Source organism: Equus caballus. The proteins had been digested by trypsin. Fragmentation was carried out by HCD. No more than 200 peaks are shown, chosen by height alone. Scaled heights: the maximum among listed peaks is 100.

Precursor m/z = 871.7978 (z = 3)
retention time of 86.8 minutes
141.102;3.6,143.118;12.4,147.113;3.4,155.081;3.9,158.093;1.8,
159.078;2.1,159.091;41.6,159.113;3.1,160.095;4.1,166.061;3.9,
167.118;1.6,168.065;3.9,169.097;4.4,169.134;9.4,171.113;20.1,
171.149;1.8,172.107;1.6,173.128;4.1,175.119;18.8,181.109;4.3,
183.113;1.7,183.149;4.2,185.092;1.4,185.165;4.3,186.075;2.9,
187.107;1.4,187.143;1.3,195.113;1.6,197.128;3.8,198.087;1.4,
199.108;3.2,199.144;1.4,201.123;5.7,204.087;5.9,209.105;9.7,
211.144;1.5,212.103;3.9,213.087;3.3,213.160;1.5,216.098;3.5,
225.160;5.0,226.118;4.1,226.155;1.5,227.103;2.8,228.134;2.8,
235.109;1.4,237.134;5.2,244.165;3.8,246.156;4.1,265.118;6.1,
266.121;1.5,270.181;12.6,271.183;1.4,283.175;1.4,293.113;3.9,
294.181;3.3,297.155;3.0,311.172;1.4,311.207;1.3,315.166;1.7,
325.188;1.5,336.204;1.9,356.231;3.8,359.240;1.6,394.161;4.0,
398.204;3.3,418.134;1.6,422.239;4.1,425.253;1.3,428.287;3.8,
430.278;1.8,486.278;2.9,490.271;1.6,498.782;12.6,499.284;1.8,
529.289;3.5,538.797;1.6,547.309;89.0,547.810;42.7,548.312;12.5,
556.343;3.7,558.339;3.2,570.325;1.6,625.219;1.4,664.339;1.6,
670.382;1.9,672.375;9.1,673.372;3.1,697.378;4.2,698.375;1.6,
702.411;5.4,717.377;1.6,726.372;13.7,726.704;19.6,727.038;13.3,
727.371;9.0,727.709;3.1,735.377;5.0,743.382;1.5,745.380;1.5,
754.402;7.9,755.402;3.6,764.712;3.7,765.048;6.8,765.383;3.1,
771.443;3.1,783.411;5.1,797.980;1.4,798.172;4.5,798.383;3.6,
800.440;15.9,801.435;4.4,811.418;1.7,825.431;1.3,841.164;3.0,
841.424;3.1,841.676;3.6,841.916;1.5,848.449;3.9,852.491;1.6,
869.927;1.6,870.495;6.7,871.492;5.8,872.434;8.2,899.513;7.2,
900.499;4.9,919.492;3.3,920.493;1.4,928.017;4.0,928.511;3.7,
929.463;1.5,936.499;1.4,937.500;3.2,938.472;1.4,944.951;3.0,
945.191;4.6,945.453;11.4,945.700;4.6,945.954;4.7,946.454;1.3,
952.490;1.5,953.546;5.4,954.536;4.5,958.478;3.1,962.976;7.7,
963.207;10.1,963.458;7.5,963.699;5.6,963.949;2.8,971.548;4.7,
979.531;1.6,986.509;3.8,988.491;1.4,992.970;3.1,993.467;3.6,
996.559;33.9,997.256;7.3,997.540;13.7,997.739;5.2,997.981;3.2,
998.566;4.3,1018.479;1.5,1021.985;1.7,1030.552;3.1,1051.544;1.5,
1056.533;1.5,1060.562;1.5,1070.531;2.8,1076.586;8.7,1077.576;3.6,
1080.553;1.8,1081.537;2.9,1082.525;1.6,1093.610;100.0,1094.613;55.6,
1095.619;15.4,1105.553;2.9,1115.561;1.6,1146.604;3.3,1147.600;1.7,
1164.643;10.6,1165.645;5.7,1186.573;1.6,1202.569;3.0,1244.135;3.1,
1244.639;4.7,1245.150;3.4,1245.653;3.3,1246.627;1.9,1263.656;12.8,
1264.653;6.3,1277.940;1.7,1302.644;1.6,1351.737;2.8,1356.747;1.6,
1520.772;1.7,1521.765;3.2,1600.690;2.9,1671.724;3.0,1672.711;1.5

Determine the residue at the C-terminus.
It is arginine (R).

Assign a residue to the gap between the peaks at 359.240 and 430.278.
Observed 71.038, residue mass 71.037, matched to alanine (A).

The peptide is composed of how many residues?
Residues: 23.

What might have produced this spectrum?
KNISINTVTYEWAPPVQNQALAR (confidence 99%)

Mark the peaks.
m/z 141.102: internal AP-CO
m/z 158.093: y1-NH3
m/z 159.091: imm W
m/z 160.095: imm W M+1
m/z 167.118: internal PP-CO
m/z 169.097: internal AP
m/z 169.134: internal PV-CO
m/z 173.128: internal IS-CO
m/z 175.119: y1
m/z 183.113: internal IS-H2O
m/z 195.113: internal PP
m/z 197.128: internal PV
m/z 198.087: internal NT-H2O
m/z 201.123: internal IS
m/z 216.098: internal NT
m/z 226.118: b2-NH3
m/z 228.134: internal NI
m/z 246.156: y2
m/z 265.118: internal TY
m/z 266.121: internal TY M+1
m/z 293.113: internal YE
m/z 294.181: internal PPV
m/z 297.155: internal NIS-H2O
m/z 315.166: internal NIS
m/z 325.188: internal PVQ
m/z 356.231: b3
m/z 359.240: y3
m/z 394.161: internal TYE
m/z 422.239: internal PPVQ
m/z 425.253: b4-H2O
m/z 430.278: y4
m/z 486.278: b9++
m/z 490.271: y9-NH3++
m/z 498.782: y9++
m/z 499.284: y9++ M+1
m/z 538.797: y10-NH3++
m/z 547.309: y10++
m/z 547.810: y10++ M+1
m/z 548.312: y10++ M+2
m/z 556.343: b5
m/z 558.339: y5
m/z 664.339: internal PPVQNQ
m/z 670.382: b6
m/z 672.375: y6
m/z 754.402: b7-NH3
m/z 755.402: b7-NH3 M+1
m/z 771.443: b7
m/z 783.411: y7-NH3
m/z 800.440: y7
m/z 852.491: b8-H2O
m/z 899.513: y8
m/z 953.546: b9-H2O
m/z 954.536: b9-NH3
m/z 962.976: b17-NH3++
m/z 971.548: b9
m/z 979.531: y9-NH3
m/z 996.559: y9
m/z 1076.586: y10-NH3
m/z 1093.610: y10
m/z 1094.613: y10 M+1
m/z 1095.619: y10 M+2
m/z 1164.643: y11
m/z 1165.645: y11 M+1
m/z 1246.627: b11-NH3
m/z 1263.656: b11
m/z 1264.653: b11 M+1
m/z 1520.772: b13

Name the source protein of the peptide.
Testin (TES, Q2QLB2), residues 102 to 124.

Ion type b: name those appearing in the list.
b3, b5, b6, b7, b9, b11 and b13.

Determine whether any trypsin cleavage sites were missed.
Total missed: 1 (after K1).